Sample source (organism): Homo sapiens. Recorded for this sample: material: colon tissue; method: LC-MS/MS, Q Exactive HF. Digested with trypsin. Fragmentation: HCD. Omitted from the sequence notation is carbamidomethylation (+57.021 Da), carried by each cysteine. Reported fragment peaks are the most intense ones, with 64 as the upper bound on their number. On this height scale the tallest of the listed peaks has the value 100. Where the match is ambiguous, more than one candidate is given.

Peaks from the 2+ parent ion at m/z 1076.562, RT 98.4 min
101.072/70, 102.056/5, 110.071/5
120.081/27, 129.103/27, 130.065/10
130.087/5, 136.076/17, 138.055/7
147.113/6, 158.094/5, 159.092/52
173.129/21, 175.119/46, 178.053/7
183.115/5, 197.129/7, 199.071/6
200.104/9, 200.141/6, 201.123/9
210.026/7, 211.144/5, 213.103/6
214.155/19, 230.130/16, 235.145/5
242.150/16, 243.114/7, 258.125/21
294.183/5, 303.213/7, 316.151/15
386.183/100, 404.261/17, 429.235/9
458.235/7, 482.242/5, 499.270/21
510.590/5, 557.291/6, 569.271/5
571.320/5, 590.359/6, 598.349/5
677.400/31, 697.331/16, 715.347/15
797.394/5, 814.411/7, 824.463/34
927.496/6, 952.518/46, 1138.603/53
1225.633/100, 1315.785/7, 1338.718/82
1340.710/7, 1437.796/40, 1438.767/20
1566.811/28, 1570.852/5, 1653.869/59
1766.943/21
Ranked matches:
#1 WAQLSEVLSWQFSSVTKR (confidence 99%)
PTMs: none | Theoretical neutral mass: 2151.1113 Da | Species: Homo sapiens | Neutral mass: 2151.109 Da | Order not fixed by the main ion series: W1-A2, S14-V15
Peak assignments: 175.119 y1, 303.213 y2, 404.261 y3, 590.359 y5, 677.400 y6, 824.463 y7, 952.518 y8, 1138.603 y9, 1225.633 y10, 1338.718 y11, 1437.796 y12, 1566.811 y13, 1653.869 y14, 1766.943 y15, 258.125 b2, 386.183 b3, 499.270 b4, 715.347 b6, 814.411 b7, 927.496 b8, 158.094 y1-NH3, 482.242 b4-NH3, 569.271 b5-NH3, 697.331 b6-H2O, 797.394 b7-NH3, 230.130 a2, 173.129 int(LS-CO), 183.115 int(LS-H2O), 200.104 int(AQ), 201.123 int(LS), 214.155 int(QL-CO), 242.150 int(QL), 316.151 int(SEV), 429.235 int(LSEV), 101.072 immonium Q, 102.056 immonium E, 120.081 immonium F, 159.092 immonium W